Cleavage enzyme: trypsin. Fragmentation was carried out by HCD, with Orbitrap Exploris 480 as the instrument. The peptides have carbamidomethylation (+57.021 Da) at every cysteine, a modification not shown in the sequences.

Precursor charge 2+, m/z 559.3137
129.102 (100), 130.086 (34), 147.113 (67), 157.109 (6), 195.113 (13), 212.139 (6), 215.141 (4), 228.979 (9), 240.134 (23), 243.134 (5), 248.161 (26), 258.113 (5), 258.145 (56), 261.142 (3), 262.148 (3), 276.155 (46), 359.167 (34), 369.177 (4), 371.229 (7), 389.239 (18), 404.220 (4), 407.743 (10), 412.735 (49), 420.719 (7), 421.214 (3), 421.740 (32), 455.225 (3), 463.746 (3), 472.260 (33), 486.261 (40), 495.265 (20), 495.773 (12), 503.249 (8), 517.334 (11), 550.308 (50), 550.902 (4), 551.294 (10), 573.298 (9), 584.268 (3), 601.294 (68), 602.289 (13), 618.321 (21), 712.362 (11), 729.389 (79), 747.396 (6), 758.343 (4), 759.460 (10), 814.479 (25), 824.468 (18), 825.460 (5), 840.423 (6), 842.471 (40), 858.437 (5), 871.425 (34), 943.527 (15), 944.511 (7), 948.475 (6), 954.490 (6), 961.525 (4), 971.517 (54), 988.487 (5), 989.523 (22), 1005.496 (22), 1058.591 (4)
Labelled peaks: 147.113 y1 +K; 276.155 y2 +E; 389.239 y3 +L; 517.334 y4 +K; 759.460 y6 +IE; 961.525 y8 +SD; 359.167 b3 +RSD; 601.294 b5 +IE; 729.389 b6 +K; 842.471 b7 +L; 421.740 b7++; 971.517 b8 +E; 486.261 b8++; 129.102 y1-H2O; 130.086 y1-NH3; 258.145 y2-H2O; 371.229 y3-H2O; 455.225 b4-NH3; 584.268 b5-NH3; 712.362 b6-NH3; 824.468 b7-H2O; 412.735 b7-H2O++; 954.490 b8-NH3; 573.298 a5; 814.479 a7; 550.308 prec-H2O++; 215.141 int IE-CO; 243.134 int IE
Candidates, best first:
1. RSDIEKLEK: 99%
Chemical formula: C47H84N14O17 | Calculated monoisotopic mass: 1116.6139 Da | Intensity explained: 70%